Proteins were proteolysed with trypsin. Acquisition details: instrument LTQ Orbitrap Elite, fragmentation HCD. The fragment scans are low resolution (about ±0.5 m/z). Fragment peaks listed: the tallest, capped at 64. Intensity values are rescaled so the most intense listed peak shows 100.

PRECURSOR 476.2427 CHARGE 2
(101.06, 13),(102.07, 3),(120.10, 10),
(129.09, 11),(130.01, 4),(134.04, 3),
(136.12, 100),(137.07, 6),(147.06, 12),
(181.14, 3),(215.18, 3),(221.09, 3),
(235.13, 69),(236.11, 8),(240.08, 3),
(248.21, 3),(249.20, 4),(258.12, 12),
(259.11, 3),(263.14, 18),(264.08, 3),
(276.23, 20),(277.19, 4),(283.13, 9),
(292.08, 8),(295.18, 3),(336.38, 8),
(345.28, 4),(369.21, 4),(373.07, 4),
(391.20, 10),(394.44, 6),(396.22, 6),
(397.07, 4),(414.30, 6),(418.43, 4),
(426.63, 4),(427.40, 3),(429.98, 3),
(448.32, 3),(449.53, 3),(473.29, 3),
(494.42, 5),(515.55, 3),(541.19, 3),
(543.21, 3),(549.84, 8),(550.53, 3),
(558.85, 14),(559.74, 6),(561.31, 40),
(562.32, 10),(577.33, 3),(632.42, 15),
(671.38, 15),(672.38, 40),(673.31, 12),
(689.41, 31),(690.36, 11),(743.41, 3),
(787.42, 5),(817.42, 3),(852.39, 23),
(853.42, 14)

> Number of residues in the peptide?
Residues: 8.

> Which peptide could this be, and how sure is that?
VYQGLDEK - confident

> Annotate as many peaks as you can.
y1 = 147.06 | y2 = 276.23 | y5 = 561.31 | y6 = 689.41 | y7 = 852.39 | b2 = 263.14 | b4 = 448.32 | y1-18 = 129.09 | y2-18 = 258.12 | y6-18 = 671.38 | b7-18 = 787.42 | a2 = 235.13 | y3 or b3 = 391.20 | Y immonium = 136.12 | y5 M+1 = 562.32 | y6 M+1 = 690.36 | y7 M+1 = 853.42

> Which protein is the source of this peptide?
DUF4178 domain-containing protein (Ccel_0240, B8I547, Ruminiclostridium cellulolyticum), residues 190 to 197.

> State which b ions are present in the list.
b2 and b4.

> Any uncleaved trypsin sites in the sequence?
No missed cleavages.

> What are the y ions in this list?
y1, y2, y5, y6 and y7.